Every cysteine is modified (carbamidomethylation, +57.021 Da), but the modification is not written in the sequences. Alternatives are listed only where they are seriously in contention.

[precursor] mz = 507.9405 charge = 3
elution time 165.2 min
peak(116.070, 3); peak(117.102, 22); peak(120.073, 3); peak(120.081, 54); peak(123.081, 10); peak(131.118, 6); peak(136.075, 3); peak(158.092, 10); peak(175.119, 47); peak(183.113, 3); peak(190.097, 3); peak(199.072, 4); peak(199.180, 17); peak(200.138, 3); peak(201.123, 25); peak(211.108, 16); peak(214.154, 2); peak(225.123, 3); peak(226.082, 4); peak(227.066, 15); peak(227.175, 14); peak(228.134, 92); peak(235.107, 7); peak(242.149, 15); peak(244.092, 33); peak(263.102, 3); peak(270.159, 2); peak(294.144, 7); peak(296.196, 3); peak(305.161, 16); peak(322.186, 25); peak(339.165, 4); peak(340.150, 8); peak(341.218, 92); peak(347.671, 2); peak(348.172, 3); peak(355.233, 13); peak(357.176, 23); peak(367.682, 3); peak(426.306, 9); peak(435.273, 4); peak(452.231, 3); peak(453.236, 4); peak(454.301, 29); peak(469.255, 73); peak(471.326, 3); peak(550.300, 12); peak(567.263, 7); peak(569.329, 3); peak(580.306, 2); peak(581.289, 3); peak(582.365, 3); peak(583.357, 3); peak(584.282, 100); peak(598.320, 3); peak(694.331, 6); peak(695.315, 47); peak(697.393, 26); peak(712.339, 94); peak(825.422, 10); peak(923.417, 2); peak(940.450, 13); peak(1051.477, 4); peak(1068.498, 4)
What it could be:
- VQLLQDLQDFFR - secure
Modifications: none
Calculated mass: 1520.7987 Da
Precursor mass error: +0.6 ppm
Intensity explained: 83%
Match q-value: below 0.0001
Measured neutral mass: 1520.800 Da
Fragment matches: immonium F (120.081) | y1-NH3 (158.092) | y1 (175.119) | int LL-CO (199.180) | a2 (200.138) | b2-NH3 (211.108) | int QL-CO (214.154) | int LL (227.175) | b2 (228.134) | int DF-CO (235.107) | int QL (242.149) | int QD (244.092) | int DF (263.102) | y2-NH3 (305.161) | y2 (322.186) | b3 (341.218) | y5-H2O++ (347.671) | int QLL (355.233) | int LQD (357.176) | a4 (426.306) | y3-NH3 (452.231) | b4 (454.301) | y3 (469.255) | b5 (582.365) | y4 (584.282) | y5-H2O (694.331) | y5-NH3 (695.315) | b6 (697.393) | y5 (712.339) | y6 (825.422) | y7-NH3 (923.417) | y7 (940.450) | y8-NH3 (1051.477)

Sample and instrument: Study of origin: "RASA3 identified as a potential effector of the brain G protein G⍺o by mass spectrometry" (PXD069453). The sample was sourced from Mus musculus. The sample: material: whole brain lysate immunoprecipitate; treatment: anti-Gαo IP, GTPγS; dose: 100 µM nucleotide; extract: gel plug in-gel tryptic digest. Protein cleavage by trypsin. Data were collected on Q Exactive Plus.